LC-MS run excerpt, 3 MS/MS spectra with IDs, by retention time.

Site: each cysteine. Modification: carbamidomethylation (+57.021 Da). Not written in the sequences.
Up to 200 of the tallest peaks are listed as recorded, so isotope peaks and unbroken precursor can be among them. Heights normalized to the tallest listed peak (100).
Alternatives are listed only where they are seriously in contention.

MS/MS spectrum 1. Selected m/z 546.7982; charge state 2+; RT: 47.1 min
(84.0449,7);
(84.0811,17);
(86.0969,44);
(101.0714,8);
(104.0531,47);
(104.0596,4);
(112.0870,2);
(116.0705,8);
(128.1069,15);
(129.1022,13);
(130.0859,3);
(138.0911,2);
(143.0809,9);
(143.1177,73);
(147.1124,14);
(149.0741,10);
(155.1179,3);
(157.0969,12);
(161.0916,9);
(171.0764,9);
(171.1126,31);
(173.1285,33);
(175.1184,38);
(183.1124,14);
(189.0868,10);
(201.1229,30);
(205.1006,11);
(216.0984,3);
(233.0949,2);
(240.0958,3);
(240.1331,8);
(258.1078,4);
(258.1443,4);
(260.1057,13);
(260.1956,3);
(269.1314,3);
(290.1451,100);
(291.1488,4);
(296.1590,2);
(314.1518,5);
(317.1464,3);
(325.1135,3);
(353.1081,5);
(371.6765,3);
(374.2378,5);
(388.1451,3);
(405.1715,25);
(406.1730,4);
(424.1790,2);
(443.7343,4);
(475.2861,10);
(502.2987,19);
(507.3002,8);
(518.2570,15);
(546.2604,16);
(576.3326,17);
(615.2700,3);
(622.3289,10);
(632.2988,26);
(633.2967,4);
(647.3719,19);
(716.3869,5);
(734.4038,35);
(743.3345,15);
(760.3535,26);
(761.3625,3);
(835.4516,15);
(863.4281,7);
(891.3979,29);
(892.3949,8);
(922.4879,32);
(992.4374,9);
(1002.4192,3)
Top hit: GLSTSATTNLK [99%]
Formula: C45H81N13O18; Theoretical neutral mass: 1091.5823 Da; Bond coverage: 9 of 10
Matched peaks: 143.1177 = a(2), 86.0969 = imm. L/I, 734.4038 = y(7), 922.4879 = y(9), 171.1126 = b(2), 647.3719 = y(6), 84.0811 = imm. K-NH3, 576.3326 = y(5), 835.4516 = y(8), 147.1124 = y(1), 129.1022 = y(1)-H2O, 475.2861 = y(4), 240.1331 = b(3)-H2O, 716.3869 = y(7)-H2O, 374.2378 = y(3), 258.1443 = b(3), 260.1956 = y(2), 130.0859 = y(1)-NH3, 317.1464 = int(TTN)

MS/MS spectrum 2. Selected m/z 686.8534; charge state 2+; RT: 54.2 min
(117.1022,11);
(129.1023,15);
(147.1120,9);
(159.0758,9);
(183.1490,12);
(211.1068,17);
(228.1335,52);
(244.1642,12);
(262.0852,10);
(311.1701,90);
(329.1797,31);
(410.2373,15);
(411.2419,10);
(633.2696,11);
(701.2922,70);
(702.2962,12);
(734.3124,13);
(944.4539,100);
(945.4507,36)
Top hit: VQTVPLTCNDPK as its M+1 isotope [99%]
Formula: C58H98N16O20S; Theoretical neutral mass: 1370.6864 Da; Bond coverage: 7 of 11
Matched peaks: 944.4539 = y(8), 311.1701 = b(3)-H2O, 701.2922 = int(PLTCND), 228.1335 = b(2), 945.4507 = y(8) iso1, 329.1797 = b(3), 211.1068 = b(2)-NH3, 129.1023 = y(1)-H2O, 410.2373 = b(4)-H2O, 734.3124 = y(6), 244.1642 = y(2), 702.2962 = int(PLTCND) iso1, 633.2696 = y(5), 262.0852 = int(TC), 147.1120 = y(1)

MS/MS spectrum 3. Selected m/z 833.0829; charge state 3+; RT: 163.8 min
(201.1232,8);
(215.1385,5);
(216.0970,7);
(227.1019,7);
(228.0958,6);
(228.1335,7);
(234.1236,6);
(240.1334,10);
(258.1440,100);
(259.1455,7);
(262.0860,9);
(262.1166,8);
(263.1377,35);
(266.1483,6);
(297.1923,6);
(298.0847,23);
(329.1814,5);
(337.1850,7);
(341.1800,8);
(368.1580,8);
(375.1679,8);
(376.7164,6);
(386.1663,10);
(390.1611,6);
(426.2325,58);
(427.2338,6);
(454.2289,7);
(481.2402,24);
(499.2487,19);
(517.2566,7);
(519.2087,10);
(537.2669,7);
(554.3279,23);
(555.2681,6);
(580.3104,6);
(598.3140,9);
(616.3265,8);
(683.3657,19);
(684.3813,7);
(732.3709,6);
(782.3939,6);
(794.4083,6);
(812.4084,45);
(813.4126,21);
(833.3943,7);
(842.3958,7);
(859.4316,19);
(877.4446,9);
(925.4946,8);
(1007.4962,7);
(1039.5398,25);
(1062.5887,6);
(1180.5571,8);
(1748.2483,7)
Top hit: SAGTSLVNFFSSLM(ox)NLEEKPAPAA [99%]
Formula: C110H173N27O37S; Theoretical neutral mass: 2496.2206 Da; Bond coverage: 12 of 23
Matched peaks: 258.1440 = y(3), 426.2325 = y(5), 812.4084 = y(8), 1039.5398 = y(10), 554.3279 = y(6), 813.4126 = y(8) iso1, 683.3657 = y(7), 859.4316 = b(9)-H2O, 499.2487 = b(6)-H2O, 386.1663 = b(5)-H2O, 240.1334 = y(3)-H2O, 262.0860 = int(M(ox)N), 877.4446 = b(9), 598.3140 = b(7)-H2O, 201.1232 = int(SL), 262.1166 = int(NF), 616.3265 = b(7), 925.4946 = y(9), 1180.5571 = b(12)-H2O, 375.1679 = int(LM(ox)N), 216.0970 = b(3), 517.2566 = b(6), 228.1335 = int(NL), 259.1455 = y(3) iso1, 337.1850 = int(PAPA), 266.1483 = int(PAP), 297.1923 = int(KPA), 234.1236 = int(NF-CO), 427.2338 = y(5) iso1, 794.4083 = y(8)-H2O, 329.1814 = y(4)

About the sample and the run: Digestion: trypsin. For these measurements the instrument was Q Exactive Plus.